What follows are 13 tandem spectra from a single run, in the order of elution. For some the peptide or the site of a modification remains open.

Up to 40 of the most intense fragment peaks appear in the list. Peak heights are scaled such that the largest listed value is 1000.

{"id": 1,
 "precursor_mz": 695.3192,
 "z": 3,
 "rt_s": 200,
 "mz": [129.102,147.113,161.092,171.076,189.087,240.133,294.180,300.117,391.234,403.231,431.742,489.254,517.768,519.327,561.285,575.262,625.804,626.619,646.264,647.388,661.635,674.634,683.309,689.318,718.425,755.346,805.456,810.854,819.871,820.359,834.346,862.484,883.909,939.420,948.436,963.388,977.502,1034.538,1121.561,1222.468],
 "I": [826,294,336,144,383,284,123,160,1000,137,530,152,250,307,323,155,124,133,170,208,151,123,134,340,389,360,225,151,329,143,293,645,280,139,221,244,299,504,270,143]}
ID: TSEKEGSDESGDGSAQKPFK (0.99)
Cleavages seen: 18 of 19
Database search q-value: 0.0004
Protein's organism: Stylophora pistillata
Peak identities:
m/z 391.234: y3
m/z 129.102: y1-H2O
m/z 862.484: y8
m/z 431.742: y8++
m/z 1034.538: y10
m/z 718.425: y6
m/z 189.087: b2
m/z 755.346: y15++
m/z 689.318: prec-H2O+++
m/z 161.092: a2
m/z 819.871: y16++
m/z 561.285: y11++
m/z 519.327: y4
m/z 977.502: y9
m/z 147.113: y1
m/z 834.346: b8
m/z 883.909: y17++
m/z 1121.561: y11
m/z 517.768: y10++
m/z 963.388: b9
m/z 805.456: y7
m/z 948.436: y18++
m/z 647.388: y5
m/z 300.117: b3-H2O
m/z 575.262: b5
m/z 489.254: y9++
m/z 810.854: y16-H2O++
m/z 661.635: y19+++
m/z 171.076: b2-H2O
m/z 1222.468: b12
m/z 939.420: y18-H2O++
m/z 403.231: y7++
m/z 683.309: y13++
m/z 625.804: y12++
m/z 294.180: y2

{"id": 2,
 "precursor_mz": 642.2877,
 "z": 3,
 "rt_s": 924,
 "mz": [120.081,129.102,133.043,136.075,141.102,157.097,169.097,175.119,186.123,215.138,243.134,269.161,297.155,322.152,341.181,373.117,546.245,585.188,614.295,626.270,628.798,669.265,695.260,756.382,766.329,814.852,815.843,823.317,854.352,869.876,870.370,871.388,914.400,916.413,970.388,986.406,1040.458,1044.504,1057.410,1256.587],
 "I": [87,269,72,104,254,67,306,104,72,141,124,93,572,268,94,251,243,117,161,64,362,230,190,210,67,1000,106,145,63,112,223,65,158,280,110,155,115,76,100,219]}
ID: PAQPC[Carbamidomethyl]DPDKC[Carbamidomethyl]LPPNC[Carbamidomethyl]R (0.99)
Cleavages seen: 10 of 15
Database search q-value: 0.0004
Peak identities:
m/z 814.852: y13++
m/z 297.155: b3
m/z 628.798: y10++
m/z 169.097: b2
m/z 916.413: y7
m/z 322.152: y5++
m/z 141.102: a2
m/z 373.117: internal-PC[Carbamidomethyl]D
m/z 546.245: y4
m/z 669.265: b6
m/z 870.370: y14-NH3++
m/z 1256.587: y10
m/z 756.382: y6
m/z 614.295: internal-PDKC[Carbamidomethyl]L
m/z 914.400: y15++
m/z 869.876: y14-H2O++
m/z 175.119: y1
m/z 341.181: internal-PDK
m/z 269.161: a3
m/z 1044.504: y8
m/z 133.043: imm(C(cam))
m/z 626.270: y5-NH3

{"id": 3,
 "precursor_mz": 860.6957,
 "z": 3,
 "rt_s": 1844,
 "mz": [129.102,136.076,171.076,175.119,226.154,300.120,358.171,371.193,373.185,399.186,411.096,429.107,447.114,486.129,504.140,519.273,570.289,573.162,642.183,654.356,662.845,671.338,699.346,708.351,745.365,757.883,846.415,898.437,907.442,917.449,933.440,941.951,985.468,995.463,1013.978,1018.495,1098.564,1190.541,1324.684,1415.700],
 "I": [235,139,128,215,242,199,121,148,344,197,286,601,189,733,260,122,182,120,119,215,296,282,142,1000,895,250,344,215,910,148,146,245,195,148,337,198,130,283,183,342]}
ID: C[Pyro-carbamidomethyl]DSTGSC[Carbamidomethyl]QGAVQRGDTATPEC[Carbamidomethyl]ALR (0.35); or none of these (0.65)
Peak identities:
m/z 745.365: y6
m/z 486.129: b5-H2O
m/z 429.107: b4-H2O
m/z 373.185: y6++
m/z 846.415: y7
m/z 1190.541: y11
m/z 504.140: b5
m/z 175.119: y1
m/z 1018.495: y9
m/z 399.186: internal-ATPE
m/z 447.114: b4
m/z 371.193: internal-TATP
m/z 917.449: y8
m/z 995.463: y18++
m/z 519.273: y4
m/z 573.162: b6-H2O

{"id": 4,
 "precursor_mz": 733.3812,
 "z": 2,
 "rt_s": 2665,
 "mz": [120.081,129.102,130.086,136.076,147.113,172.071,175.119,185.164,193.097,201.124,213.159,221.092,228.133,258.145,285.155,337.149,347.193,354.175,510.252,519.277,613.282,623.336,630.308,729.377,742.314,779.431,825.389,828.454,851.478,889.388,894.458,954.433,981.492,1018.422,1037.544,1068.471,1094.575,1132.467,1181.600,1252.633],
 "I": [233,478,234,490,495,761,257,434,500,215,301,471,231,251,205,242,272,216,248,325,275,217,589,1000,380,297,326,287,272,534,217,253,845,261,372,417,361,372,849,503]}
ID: GNISLSDGVIEYAK (0.99)
Cleavages seen: 9 of 13
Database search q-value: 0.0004
Peak identities:
m/z 1181.600: y11
m/z 981.492: y9
m/z 172.071: b2
m/z 147.113: y1
m/z 136.076: imm(Y)
m/z 129.102: y1-H2O
m/z 1094.575: y10
m/z 779.431: y7
m/z 510.252: y4
m/z 130.086: y1-NH3
m/z 894.458: y8
m/z 623.336: y5
m/z 354.175: b4-H2O
m/z 201.124: y2-NH3
m/z 285.155: b3

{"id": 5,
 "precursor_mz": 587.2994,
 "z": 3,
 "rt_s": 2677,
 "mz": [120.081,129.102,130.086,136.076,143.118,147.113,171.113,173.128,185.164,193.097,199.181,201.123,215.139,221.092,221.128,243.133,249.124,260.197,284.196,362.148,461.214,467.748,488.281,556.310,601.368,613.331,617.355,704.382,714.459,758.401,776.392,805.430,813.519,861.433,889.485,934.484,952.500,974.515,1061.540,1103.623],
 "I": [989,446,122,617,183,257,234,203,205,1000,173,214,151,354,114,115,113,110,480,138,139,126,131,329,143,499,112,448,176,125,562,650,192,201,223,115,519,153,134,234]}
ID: LADDRSALLEEAEQAK with an M+1 precursor (0.50); or IARDVAC[Carbamidomethyl]GMSHLSSKK (0.05); or none of these (0.45)
Peak identities under the best match:
m/z 129.102: y1-H2O
m/z 147.113: y1
m/z 201.123: y2-NH3
m/z 130.086: y1-NH3

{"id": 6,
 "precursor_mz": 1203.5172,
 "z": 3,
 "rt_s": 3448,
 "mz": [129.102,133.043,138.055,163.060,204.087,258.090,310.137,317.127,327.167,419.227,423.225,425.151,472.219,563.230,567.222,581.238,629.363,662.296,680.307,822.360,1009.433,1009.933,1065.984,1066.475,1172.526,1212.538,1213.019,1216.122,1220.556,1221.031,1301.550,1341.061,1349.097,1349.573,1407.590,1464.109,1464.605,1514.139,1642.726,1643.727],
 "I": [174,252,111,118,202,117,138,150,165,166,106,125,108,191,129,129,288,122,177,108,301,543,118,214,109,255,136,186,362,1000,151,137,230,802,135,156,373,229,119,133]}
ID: GVC[Carbamidomethyl]TYVNDPC[Carbamidomethyl]PPDIPYDC[Carbamidomethyl]RDQ[Deamidated]MYC[Carbamidomethyl]PLGTNK with an M+2 precursor (0.90)
Cleavages seen: 12 of 29
Peak identities:
m/z 1221.031: y20++
m/z 1349.573: y22++
m/z 1009.933: y16++
m/z 1464.605: y24++ 13C
m/z 629.363: y6
m/z 1212.538: y10
m/z 133.043: imm(C(cam))
m/z 1066.475: y17++
m/z 563.230: b5-H2O
m/z 680.307: b6
m/z 129.102: a2
m/z 419.227: y4
m/z 1464.109: y24++
m/z 317.127: b3
m/z 310.137: internal-PPD
m/z 1341.061: y22-NH3++
m/z 1643.727: y13
m/z 567.222: internal-PC[Carbamidomethyl]PPD
m/z 581.238: b5
m/z 425.151: internal-C[Carbamidomethyl]TY
m/z 662.296: b6-H2O
m/z 258.090: internal-PC[Carbamidomethyl]
m/z 1172.526: y19++
m/z 822.360: y13++
m/z 423.225: internal-PPDI

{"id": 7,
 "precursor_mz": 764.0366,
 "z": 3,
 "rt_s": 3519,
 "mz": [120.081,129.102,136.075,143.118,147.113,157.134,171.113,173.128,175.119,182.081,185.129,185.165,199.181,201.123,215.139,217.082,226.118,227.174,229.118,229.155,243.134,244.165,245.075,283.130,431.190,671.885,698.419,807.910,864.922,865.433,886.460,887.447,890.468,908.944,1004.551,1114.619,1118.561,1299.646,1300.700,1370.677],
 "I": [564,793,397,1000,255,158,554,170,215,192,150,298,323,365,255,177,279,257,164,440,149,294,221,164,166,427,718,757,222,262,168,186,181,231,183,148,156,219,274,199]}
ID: GLEDFNPFADAN[Deamidated]TAQPTGAKPK (0.55); or GLEDFNPFADANTAQ[Deamidated]PTGAKPK (0.25); or none of these (0.20)
Peak identities under the best match:
m/z 143.118: a2
m/z 129.102: y1-H2O
m/z 807.910: y16++
m/z 698.419: y7
m/z 120.081: imm(F)
m/z 171.113: b2
m/z 244.165: y2
m/z 147.113: y1
m/z 864.922: y17++
m/z 1299.646: y13
m/z 1370.677: y14
m/z 431.190: internal-PFAD

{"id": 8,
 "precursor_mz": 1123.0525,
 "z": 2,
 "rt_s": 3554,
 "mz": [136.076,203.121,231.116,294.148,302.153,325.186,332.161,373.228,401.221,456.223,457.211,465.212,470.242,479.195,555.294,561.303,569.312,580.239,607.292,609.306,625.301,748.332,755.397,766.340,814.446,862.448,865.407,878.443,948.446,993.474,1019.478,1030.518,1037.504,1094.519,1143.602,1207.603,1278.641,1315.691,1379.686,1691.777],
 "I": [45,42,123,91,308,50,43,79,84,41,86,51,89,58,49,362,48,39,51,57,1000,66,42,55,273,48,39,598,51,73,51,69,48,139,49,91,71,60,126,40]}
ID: VMAVYDSVTAITDPGVPAYM[Oxidation]K with an M+1 precursor (0.99)
Cleavages seen: 13 of 20
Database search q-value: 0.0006
Peak identities:
m/z 625.301: y5
m/z 878.443: y8
m/z 561.303: y5-CH4SO
m/z 302.153: b3
m/z 814.446: y8-CH4SO
m/z 1094.519: y10
m/z 1379.686: y13
m/z 231.116: b2
m/z 294.148: y2
m/z 1207.603: y11
m/z 457.211: y3
m/z 401.221: b4
m/z 373.228: a4
m/z 993.474: y9
m/z 1278.641: y12
m/z 1030.518: y10-CH4SO
m/z 748.332: b7-H2O
m/z 1315.691: y13-CH4SO
m/z 479.195: internal-PAYM[Oxidation]
m/z 766.340: b7
m/z 948.446: b9-H2O
m/z 1019.478: b10-H2O
m/z 325.186: internal-GVPA
m/z 1143.602: y11-CH4SO
m/z 1037.504: b10
m/z 136.076: imm(Y)
m/z 332.161: internal-PAY
m/z 203.121: a2
m/z 865.407: b8

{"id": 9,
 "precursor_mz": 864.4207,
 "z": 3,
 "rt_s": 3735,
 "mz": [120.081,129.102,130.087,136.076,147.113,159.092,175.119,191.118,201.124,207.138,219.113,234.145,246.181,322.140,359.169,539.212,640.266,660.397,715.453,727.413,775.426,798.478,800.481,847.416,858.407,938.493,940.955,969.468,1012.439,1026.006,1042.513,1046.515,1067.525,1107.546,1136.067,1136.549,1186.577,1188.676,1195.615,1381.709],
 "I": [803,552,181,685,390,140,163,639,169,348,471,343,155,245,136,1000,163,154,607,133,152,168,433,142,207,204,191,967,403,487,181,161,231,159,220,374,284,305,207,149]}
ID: AFTGYLGGNQEAWKEYDATELVK with an M+1 precursor (0.99)
Cleavages seen: 14 of 22
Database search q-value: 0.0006
Protein's organism: Stylophora pistillata
Peak identities:
m/z 969.468: y17++
m/z 120.081: imm(F)
m/z 136.076: imm(Y)
m/z 191.118: a2
m/z 129.102: y1-H2O
m/z 1026.006: y18++
m/z 219.113: b2
m/z 147.113: y1
m/z 1186.577: y21++
m/z 322.140: internal-TGY
m/z 1067.525: y9
m/z 1136.067: y20++
m/z 858.407: prec-NH3+++
m/z 1195.615: y10
m/z 938.493: y8
m/z 940.955: y16++
m/z 130.087: y1-NH3
m/z 1107.546: y19++
m/z 246.181: y2
m/z 660.397: y6
m/z 775.426: y7
m/z 1381.709: y11
m/z 159.092: imm(W)
m/z 359.169: b4-H2O

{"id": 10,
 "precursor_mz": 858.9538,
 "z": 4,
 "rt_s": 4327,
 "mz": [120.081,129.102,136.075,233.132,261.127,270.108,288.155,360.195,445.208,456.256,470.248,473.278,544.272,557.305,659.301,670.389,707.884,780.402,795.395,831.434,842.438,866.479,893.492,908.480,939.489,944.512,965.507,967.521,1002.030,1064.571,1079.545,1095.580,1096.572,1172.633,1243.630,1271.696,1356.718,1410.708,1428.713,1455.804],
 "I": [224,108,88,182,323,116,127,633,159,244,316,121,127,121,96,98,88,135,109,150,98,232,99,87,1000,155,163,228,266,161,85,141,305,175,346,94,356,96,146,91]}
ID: FAHDPLVLGETTFPATGQGNGLLGVPGDLTPPSR with an M+1 precursor (0.65); or FAHDPLVLGETTFPATGQGN[Deamidated]GLLGVPGDLTPPSR (0.20)
Peak identities under the best match:
m/z 939.489: y9
m/z 470.248: y9++
m/z 456.256: y4
m/z 120.081: imm(F)
m/z 1428.713: b13
m/z 1095.580: y11
m/z 780.402: b7
m/z 557.305: y5
m/z 270.108: internal-PGD
m/z 893.492: b8
m/z 670.389: y6
m/z 842.438: y8
m/z 1410.708: b13-H2O
m/z 1079.545: b10

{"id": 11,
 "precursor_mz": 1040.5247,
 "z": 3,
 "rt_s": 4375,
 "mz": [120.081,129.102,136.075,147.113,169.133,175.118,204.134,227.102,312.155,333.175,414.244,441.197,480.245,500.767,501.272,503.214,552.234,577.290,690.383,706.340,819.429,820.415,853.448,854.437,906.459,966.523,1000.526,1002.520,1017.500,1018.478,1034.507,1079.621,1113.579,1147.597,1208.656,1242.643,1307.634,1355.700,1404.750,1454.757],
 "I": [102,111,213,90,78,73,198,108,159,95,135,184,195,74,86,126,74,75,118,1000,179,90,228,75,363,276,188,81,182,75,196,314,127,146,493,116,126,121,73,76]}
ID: KGYEVLYLIEPVDEYC[Carbamidomethyl]IQSLPEFEGK with an M+1 precursor (0.90)
Cleavages seen: 17 of 25
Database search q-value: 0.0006
Protein's organism: Stylophora pistillata
Peak identities:
m/z 706.340: y6
m/z 1208.656: b10
m/z 906.459: y8
m/z 1079.621: b9
m/z 966.523: b8
m/z 853.448: b7
m/z 136.075: imm(Y)
m/z 204.134: y2
m/z 1034.507: y9
m/z 480.245: y4
m/z 441.197: internal-EPVD
m/z 1017.500: y9-NH3
m/z 819.429: y7
m/z 312.155: internal-PVD
m/z 1147.597: y10
m/z 503.214: internal-PEFE
m/z 1307.634: y11
m/z 690.383: b6
m/z 129.102: y1-H2O
m/z 227.102: internal-EP
m/z 120.081: imm(F)
m/z 333.175: y3
m/z 147.113: y1
m/z 577.290: b5
m/z 1404.750: b12

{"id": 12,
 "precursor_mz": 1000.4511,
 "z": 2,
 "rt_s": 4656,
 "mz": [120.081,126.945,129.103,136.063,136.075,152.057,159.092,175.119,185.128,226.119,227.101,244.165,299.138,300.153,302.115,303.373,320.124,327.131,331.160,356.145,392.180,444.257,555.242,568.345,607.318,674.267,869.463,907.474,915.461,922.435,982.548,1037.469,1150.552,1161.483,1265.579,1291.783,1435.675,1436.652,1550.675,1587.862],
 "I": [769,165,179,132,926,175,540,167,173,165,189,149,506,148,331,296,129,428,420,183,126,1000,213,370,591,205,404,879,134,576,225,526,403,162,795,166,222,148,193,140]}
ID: WDFDGLDLDWEYPATR with an M+1 precursor (0.99)
Cleavages seen: 9 of 15
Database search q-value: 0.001
Peak identities:
m/z 444.257: y4
m/z 136.075: imm(Y)
m/z 1265.579: y10
m/z 120.081: imm(F)
m/z 607.318: y5
m/z 922.435: y7
m/z 159.092: imm(W)
m/z 1037.469: y8
m/z 1150.552: y9
m/z 302.115: b2
m/z 1435.675: y12
m/z 175.119: y1
m/z 320.124: internal-FDG

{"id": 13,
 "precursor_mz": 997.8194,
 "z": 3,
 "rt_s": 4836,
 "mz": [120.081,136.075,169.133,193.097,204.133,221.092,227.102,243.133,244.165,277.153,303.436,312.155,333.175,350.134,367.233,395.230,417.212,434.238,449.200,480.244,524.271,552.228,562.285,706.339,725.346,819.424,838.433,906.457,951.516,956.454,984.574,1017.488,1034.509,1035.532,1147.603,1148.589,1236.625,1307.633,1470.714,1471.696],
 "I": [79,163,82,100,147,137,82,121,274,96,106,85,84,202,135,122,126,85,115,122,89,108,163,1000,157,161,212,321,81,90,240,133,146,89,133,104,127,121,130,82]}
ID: GYEVLYLIEPVDEYC[Carbamidomethyl]IQSLPEFEGK with an M+1 precursor (0.99)
Cleavages seen: 16 of 24
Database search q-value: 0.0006
Protein's organism: Stylophora pistillata
Peak identities:
m/z 706.339: y6
m/z 906.457: y8
m/z 838.433: b7
m/z 350.134: b3
m/z 136.075: imm(Y)
m/z 562.285: b5
m/z 819.424: y7
m/z 725.346: b6
m/z 204.133: y2
m/z 1034.509: y9
m/z 221.092: b2
m/z 1147.603: y10
m/z 1017.488: y9-NH3
m/z 480.244: y4
m/z 243.133: internal-IE
m/z 1307.633: y11
m/z 449.200: b4
m/z 193.097: a2
m/z 277.153: internal-LY
m/z 312.155: internal-PVD
m/z 333.175: y3
m/z 227.102: internal-EP
m/z 951.516: b8
m/z 120.081: imm(F)

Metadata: Cleaved with trypsin. Precursors were fragmented using HCD.